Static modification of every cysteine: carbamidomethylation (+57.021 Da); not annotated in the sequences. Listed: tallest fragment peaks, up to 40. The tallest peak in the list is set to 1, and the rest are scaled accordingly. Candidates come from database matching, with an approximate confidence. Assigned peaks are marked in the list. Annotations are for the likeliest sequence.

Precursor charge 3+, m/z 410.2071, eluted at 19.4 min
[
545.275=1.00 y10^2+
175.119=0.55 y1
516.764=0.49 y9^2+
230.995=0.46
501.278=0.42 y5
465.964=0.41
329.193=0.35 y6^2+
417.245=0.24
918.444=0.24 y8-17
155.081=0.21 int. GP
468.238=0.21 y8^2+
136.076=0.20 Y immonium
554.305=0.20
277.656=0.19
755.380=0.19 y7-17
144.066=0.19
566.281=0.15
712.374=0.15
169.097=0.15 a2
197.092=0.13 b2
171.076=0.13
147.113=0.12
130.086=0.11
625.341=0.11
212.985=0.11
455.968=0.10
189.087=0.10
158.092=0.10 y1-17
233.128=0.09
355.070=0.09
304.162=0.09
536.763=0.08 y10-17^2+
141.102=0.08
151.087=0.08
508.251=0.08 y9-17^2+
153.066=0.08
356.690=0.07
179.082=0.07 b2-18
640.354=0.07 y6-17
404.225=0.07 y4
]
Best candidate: [+42.0106]-PGPYDRPGTAR (secure)
PTMs: acetylation on the N-terminus
Formula: C53H81N17O17
Bond coverage: 7 of 10
Protein: Heterogeneous nuclear ribonucleoprotein F (HNRNPF, P52597)
Measured neutral mass: 1227.599 Da
Residues the ladder does not order: Y4-D5, G8-A10

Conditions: Sample: Homo sapiens. Enzymatic digestion was performed using trypsin. Ion dissociation was performed by HCD.